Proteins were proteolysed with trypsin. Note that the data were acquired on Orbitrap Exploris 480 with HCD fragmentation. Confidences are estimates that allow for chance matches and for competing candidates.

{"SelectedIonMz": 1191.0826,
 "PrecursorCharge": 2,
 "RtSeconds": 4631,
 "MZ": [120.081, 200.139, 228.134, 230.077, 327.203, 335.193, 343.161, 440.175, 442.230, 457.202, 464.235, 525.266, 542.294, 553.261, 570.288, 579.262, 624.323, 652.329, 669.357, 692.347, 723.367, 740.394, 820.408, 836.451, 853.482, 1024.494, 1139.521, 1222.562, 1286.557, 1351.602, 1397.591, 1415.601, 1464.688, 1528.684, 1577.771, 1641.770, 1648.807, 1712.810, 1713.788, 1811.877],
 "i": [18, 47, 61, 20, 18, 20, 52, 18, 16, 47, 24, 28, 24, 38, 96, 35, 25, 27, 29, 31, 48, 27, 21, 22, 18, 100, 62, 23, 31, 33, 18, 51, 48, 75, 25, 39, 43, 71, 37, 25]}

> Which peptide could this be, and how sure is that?
NLDNLVAIIEM[Oxidation]N[Deamidated]GFQLDESTK
P(correct): 99%
Close rivals: n/a

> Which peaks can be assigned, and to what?
immonium F (120.08) | a2 (200.14) | b2 (228.13) | internal-DN (230.08) | internal-NLV (327.20) | y3 (335.19) | b3 (343.16) | b4-NH3 (440.18) | internal-DNLV (442.23) | b4 (457.20) | y4 (464.24) | a5 (542.29) | b5-NH3 (553.26) | b5 (570.29) | y5 (579.26) | b6-NH3 (652.33) | b6 (669.36) | y6 (692.35) | b7-NH3 (723.37) | b7 (740.39) | y7 (820.41) | b8-NH3 (836.45) | b8 (853.48) | y9 (1024.49) | y10 (1139.52) | y11-CH4SO (1222.56) | y11 (1286.56) | y12-CH4SO (1351.60) | y12-H2O (1397.59) | y12 (1415.60) | y13-CH4SO (1464.69) | y13 (1528.68) | y14-CH4SO (1577.77) | y14 (1641.77) | y15-CH4SO (1648.81) | y15 (1712.81) | y16 (1811.88)

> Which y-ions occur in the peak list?
y3, y4, y5, y6, y7, y9, y10, y11, y12, y13, y14, y15 and y16.